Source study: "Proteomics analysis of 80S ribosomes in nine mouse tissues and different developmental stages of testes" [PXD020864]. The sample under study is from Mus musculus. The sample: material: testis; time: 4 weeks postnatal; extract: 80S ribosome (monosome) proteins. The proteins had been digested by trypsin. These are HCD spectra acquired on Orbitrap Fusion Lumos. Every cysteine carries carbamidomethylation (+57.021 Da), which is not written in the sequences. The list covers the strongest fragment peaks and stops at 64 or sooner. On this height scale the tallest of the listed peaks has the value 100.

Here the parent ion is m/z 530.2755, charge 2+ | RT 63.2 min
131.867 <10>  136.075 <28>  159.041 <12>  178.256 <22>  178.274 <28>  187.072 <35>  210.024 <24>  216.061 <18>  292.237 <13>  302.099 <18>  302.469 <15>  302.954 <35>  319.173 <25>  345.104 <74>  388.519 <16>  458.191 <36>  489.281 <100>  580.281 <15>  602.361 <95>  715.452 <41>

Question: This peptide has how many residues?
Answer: 10 residues in total.

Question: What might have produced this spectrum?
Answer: (carb)-DGEIIGLSGR (90%)

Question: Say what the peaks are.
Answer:
ion	m/z
b1	159.04
internal-GE	187.07
b2	216.06
y3	319.17
b3	345.10
b4	458.19
y5	489.28
y6	602.36
y7	715.45